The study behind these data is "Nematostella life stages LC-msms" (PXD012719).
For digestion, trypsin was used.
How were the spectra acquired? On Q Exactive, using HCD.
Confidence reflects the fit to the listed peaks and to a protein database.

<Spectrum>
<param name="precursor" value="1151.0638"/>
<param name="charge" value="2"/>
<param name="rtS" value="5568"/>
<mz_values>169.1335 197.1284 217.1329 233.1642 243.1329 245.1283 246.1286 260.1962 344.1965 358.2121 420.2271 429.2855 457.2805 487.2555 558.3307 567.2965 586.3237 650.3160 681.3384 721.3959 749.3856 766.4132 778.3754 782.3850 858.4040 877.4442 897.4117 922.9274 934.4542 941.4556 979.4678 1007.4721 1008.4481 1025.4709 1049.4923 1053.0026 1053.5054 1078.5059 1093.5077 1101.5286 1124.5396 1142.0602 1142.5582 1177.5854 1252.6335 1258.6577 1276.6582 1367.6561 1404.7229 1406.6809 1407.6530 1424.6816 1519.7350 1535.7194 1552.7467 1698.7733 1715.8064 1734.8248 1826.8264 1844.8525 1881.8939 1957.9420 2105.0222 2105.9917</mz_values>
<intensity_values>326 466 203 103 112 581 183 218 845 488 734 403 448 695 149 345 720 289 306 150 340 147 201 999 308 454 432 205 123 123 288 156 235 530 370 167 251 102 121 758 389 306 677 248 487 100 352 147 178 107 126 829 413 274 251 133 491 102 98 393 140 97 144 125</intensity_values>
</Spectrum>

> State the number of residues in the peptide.
19 amino acid residues.

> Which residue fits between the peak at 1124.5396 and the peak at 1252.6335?
A residue mass of 128.0950, that of lysine (K), matches the observed gap of 128.0939.

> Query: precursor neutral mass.
Result 2300.113 Da; calc: (m/z − 1.00728) × 2.

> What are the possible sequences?
VPFIEYQGDKVQDTNFC(+57.02)IK
Probability: 0.99

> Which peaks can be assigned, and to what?
169.1335: a2
197.1284: b2
217.1329: internal PF-CO
243.1329: internal IE
245.1283: internal PF
260.1962: y2
344.1965: b3
358.2121: internal PFI
420.2271: y3
429.2855: a4
457.2805: b4
487.2555: internal PFIE
558.3307: a5
567.2965: y4
586.3237: b5
650.3160: internal PFIEY
681.3384: y5
721.3959: a6
749.3856: b6
778.3754: internal PFIEYQ
782.3850: y6
858.4040: y14++
877.4442: b7
897.4117: y7
922.9274: y15++
941.4556: b16++
979.4678: y16++
1008.4481: y8-NH3
1025.4709: y8
1049.4923: b9
1053.0026: y17++
1053.5054: y17++ isotope
1101.5286: y18++
1124.5396: y9
1142.0602: parent-H2O++
1142.5582: parent-NH3++
1177.5854: b10
1252.6335: y10
1276.6582: b11
1367.6561: y11
1404.7229: b12
1406.6809: y12-H2O
1407.6530: y12-NH3
1424.6816: y12
1519.7350: b13
1535.7194: y13-NH3
1552.7467: y13
1698.7733: y14-NH3
1715.8064: y14
1734.8248: b15
1826.8264: y15-H2O
1844.8525: y15
1881.8939: b16
1957.9420: y16

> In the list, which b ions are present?
b2, b3, b4, b5, b6, b7, b9, b10, b11, b12, b13, b15 and b16.

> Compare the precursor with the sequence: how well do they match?
Theory gives m/z 1151.0646; the error is then -0.7 ppm.

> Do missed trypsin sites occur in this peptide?
1, after K10.